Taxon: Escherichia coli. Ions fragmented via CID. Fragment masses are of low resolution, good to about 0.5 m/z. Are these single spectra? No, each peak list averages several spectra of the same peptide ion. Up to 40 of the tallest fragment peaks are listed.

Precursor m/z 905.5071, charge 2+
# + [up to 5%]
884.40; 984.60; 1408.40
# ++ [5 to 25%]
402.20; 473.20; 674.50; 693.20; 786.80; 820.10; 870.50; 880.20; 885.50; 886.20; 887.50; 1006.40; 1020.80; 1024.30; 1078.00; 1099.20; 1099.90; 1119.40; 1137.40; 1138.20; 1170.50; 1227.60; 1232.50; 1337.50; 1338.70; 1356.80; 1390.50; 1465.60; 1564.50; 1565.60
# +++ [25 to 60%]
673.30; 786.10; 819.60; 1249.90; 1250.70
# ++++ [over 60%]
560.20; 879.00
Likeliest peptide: ATPALEGADVVLISAGVAR (99%)
Elemental formula: C79H136N22O26; Share of listed intensity explained: 54%; Stretches of unproven order: A1-T2, P3-L5, A8-D9, V17-R19
Ions assigned: 402.20: y4; 473.20: y5; 560.20: y6; 673.30: y7; 693.20: b8-18; 786.10: y8; 819.60: y17^2; 885.50: y9; 984.60: y10; 1006.40: b11-18; 1024.30: b11; 1119.40: b12-18; 1137.40: b12; 1170.50: y12; 1227.60: y13; 1232.50: b13-18; 1337.50: b14; 1338.70: b14 isotope; 1356.80: y14; 1390.50: b15-18; 1465.60: b16